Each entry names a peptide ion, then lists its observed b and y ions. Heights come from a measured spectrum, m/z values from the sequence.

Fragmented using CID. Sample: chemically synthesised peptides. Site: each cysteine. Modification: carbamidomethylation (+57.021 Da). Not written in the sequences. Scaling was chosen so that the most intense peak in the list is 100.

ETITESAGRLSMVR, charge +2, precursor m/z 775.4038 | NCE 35
231.098 <1> <b2>
344.182 <10> <b3>
405.228 <4> <y3>
409.737 <7> <y7++>
445.229 <4> <b4>
473.235 <14> <b9++>
488.771 <25> <y9++>
492.260 <7> <y4>
529.777 <4> <b10++>
553.293 <4> <y10++>
573.293 <3> <b11++>
574.272 <1> <b5>
603.817 <6> <y11++>
605.344 <11> <y5>
660.359 <10> <y12++>
661.304 <8> <b6>
688.348 <6> <b13++>
710.882 <100> <y13++>
732.341 <10> <b7>
761.445 <3> <y6>
789.362 <3> <b8>
818.466 <1> <y7>
889.504 <6> <y8>
945.464 <10> <b9>
976.536 <4> <y9>
1058.548 <6> <b10>
1105.578 <3> <y10>
1145.580 <6> <b11>
1276.620 <7> <b12>
1375.689 <24> <b13>

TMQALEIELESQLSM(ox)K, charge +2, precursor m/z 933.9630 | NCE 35
294.148 <10> <y2>
361.154 <3> <b3>
381.180 <39> <y3>
476.244 <4> <y8++>
494.264 <19> <y4>
545.275 <19> <b5>
597.308 <2> <y10++>
622.323 <15> <y5>
674.318 <10> <b6>
709.355 <66> <y6>
718.371 <4> <y12++>
753.890 <3> <y13++>
787.402 <48> <b7>
817.919 <19> <y14++>
838.398 <50> <y7>
883.439 <8> <y15++>
916.444 <100> <b8>
951.482 <29> <y8>
1029.529 <31> <b9>
1080.524 <57> <y9>
1158.571 <75> <b10>
1193.608 <19> <y10>
1245.603 <25> <b11>
1322.651 <23> <y11>
1373.662 <24> <b12>
1435.735 <9> <y12>
1486.746 <62> <b13>
1506.772 <6> <y13>
1573.778 <24> <b14>
1634.831 <3> <y14>
1720.813 <7> <b15>

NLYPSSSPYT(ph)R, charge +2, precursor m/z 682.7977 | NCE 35
228.134 <6> <b2>
352.144 <3> <y5++>
391.198 <49> <b3>
395.660 <1> <y6++>
439.176 <3> <y7++>
488.250 <5> <b4>
569.234 <25> <y9++>
575.282 <3> <b5>
616.249 <4> <y4>
625.776 <4> <y10++>
662.314 <7> <b6>
703.281 <5> <y5>
749.346 <3> <b7>
790.313 <2> <y6>
877.345 <4> <y7>
974.398 <100> <y8>
1137.461 <10> <y9>

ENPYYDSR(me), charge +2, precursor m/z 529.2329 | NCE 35
189.135 <2> <y1>
244.093 <12> <b2>
276.167 <17> <y2>
391.194 <47> <y3>
407.690 <100> <y6++>
464.712 <1> <y7++>
504.209 <2> <b4>
554.257 <32> <y4>
667.272 <1> <b5>
717.320 <6> <y5>
782.299 <3> <b6>
814.373 <51> <y6>

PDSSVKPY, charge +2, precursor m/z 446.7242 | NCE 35
182.081 <7> <y1>
213.087 <45> <b2>
279.134 <100> <y2>
300.119 <22> <b3>
356.187 <17> <b7++>
387.151 <6> <b4>
407.229 <20> <y3>
486.219 <19> <b5>
506.297 <14> <y4>
593.329 <16> <y5>
614.314 <26> <b6>
680.361 <89> <y6>
711.367 <3> <b7>
795.388 <32> <y7>

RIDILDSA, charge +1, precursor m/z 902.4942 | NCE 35
385.219 <14> <b3>
498.303 <4> <b4>
611.388 <5> <b5>
726.414 <100> <b6>
813.446 <11> <b7>